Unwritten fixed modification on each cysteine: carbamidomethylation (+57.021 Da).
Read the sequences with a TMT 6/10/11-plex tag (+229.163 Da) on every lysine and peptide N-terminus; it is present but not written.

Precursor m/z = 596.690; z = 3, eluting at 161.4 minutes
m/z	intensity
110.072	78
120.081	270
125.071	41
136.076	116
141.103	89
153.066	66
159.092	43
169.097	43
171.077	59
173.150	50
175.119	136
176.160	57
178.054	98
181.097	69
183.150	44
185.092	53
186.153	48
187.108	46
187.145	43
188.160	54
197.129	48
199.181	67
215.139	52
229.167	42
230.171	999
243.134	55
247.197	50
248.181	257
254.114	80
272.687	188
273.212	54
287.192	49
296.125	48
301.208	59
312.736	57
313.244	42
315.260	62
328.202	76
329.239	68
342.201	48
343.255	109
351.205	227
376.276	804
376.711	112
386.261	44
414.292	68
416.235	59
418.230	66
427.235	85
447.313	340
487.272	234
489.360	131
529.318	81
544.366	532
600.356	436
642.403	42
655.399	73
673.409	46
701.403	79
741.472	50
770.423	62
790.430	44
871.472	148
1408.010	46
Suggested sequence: GEALTSTLLEPAK (firm)
Monoisotopic mass: 1787.0446 Da
Intensity explained: 57%
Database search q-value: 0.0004
Precursor neutral mass: 1787.048 Da
Labelled peaks: 141.103 is internal PA-28 | 169.097 is internal PA | 187.145 is internal LT-28 | 197.129 is internal LT-18 | 215.139 is internal LT | 230.171 is intact tag | 243.134 is internal LE | 272.687 is y3^2+ | 287.192 is b1 | 328.202 is y4-18^2+ | 376.276 is y1 | 416.235 is b2 | 447.313 is y2 | 487.272 is b3 | 544.366 is y3 | 600.356 is b4 | 655.399 is y4-18 | 673.409 is y4 | 701.403 is b5 | 770.423 is b6-18 | 871.472 is b7-18

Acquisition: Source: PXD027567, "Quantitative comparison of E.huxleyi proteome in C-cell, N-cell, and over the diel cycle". Origin (species): Emiliania huxleyi. Enzyme: trypsin. Setup: Q Exactive HF, HCD.